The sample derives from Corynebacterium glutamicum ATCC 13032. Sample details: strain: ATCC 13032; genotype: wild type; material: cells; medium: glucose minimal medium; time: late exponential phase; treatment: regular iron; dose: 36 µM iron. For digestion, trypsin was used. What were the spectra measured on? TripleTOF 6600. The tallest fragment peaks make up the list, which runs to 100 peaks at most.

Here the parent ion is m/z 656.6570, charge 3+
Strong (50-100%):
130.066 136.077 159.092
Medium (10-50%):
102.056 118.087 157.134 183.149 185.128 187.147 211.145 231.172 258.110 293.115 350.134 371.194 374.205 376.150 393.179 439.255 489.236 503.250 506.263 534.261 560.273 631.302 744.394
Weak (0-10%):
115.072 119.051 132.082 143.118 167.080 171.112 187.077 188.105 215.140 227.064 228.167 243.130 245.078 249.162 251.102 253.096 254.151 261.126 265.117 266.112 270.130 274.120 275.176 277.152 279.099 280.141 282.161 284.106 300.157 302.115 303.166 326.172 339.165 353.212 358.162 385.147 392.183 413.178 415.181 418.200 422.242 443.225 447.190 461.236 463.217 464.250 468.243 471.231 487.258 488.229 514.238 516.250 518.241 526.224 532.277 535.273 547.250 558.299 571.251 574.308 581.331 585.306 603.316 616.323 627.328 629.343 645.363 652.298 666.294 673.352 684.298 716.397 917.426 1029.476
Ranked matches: {"LAADYPLYEGLEDWTIV": "90%"}
Chemical formula: C93H134N18O29
Monoisotopic mass: 1966.9564 Da
Residues the ladder does not order: L1-A2, A3-D4, Y8-T15
Ions assigned: immonium E (102.06); y1 (118.09); immonium Y (136.08); a2 (157.13); immonium W (159.09); b2 (185.13); a3 (228.17); y2 (231.17); int(AAD) (258.11); int(EGL) (300.16); int(ADY) (350.13); int(LED) (358.16); b4 (371.19); int(YPL) (374.21); int(DYP) (376.15); int(GLED) (415.18); int(ADYP) (447.19); int(LYEG) (463.22); int(DYPL) (489.24); int(PLYE) (503.25); a5 (506.26); b5-H2O (516.25); b5 (534.26); int(PLYEG) (560.27); a6 (603.32); b6 (631.30); a7 (716.40); b7 (744.39)